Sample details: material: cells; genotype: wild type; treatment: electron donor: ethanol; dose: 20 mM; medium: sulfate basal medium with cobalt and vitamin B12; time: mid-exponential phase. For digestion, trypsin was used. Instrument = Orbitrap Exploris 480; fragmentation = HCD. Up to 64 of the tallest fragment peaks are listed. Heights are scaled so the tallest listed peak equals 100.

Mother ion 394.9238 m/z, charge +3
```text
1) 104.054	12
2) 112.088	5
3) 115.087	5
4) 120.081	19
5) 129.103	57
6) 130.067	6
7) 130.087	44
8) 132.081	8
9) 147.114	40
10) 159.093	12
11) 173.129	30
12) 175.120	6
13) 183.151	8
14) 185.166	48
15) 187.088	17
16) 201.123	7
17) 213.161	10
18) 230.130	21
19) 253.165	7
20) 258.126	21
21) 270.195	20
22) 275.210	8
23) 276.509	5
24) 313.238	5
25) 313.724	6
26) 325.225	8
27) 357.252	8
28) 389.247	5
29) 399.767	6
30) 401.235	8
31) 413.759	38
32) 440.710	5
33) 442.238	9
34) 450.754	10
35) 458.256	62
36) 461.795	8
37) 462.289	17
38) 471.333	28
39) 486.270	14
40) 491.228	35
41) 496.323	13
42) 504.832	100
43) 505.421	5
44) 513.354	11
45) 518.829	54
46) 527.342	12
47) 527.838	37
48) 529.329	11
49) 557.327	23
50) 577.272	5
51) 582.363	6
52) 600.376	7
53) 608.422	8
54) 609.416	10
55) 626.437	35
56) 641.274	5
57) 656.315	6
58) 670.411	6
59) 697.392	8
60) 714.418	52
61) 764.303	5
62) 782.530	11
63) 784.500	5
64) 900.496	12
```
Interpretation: RLMGVLRPLK
ID confidence: confident, 99%
Chemical formula: C53H99N17O11S; Order not shown by the fragments: R1-L2
Fragment ions:
```text
1) 104.054	12 immonium M
2) 112.088	5 immonium R-NH3
3) 115.087	5 ?
4) 120.081	19 ?
5) 129.103	57 y1-H2O
6) 130.067	6 ?
7) 130.087	44 y1-NH3
8) 132.081	8 ?
9) 147.114	40 y1
10) 159.093	12 ?
11) 173.129	30 ?
12) 175.120	6 ?
13) 183.151	8 ?
14) 185.166	48 ?
15) 187.088	17 ?
16) 201.123	7 b3^2+
17) 213.161	10 ?
18) 230.130	21 ?
19) 253.165	7 b2-NH3
20) 258.126	21 ?
21) 270.195	20 b2
22) 275.210	8 ?
23) 276.509	5 ?
24) 313.238	5 ?
25) 313.724	6 y5^2+
26) 325.225	8 ?
27) 357.252	8 y3
28) 389.247	5 parent-NH3^3+
29) 399.767	6 ?
30) 401.235	8 b3
31) 413.759	38 b7^2+
32) 440.710	5 ?
33) 442.238	9 ?
34) 450.754	10 ?
35) 458.256	62 b4
36) 461.795	8 ?
37) 462.289	17 b8^2+
38) 471.333	28 ?
39) 486.270	14 ?
40) 491.228	35 ?
41) 496.323	13 y4-NH3
42) 504.832	100 ?
43) 505.421	5 ?
44) 513.354	11 y4
45) 518.829	54 b9^2+
46) 527.342	12 ?
47) 527.838	37 ?
48) 529.329	11 a5
49) 557.327	23 b5
50) 577.272	5 ?
51) 582.363	6 ?
52) 600.376	7 ?
53) 608.422	8 ?
54) 609.416	10 y5-NH3
55) 626.437	35 y5
56) 641.274	5 ?
57) 656.315	6 ?
58) 670.411	6 b6
59) 697.392	8 ?
60) 714.418	52 ?
61) 764.303	5 ?
62) 782.530	11 y7
63) 784.500	5 ?
64) 900.496	12 ?
```
Further peaks fit a co-eluting peptide: VIAWNEPVKK, 3+, precursor 395.23. Ions: b2 213.161, y2 275.210, y4 471.333, y5 600.376, y6 714.418, y7 900.496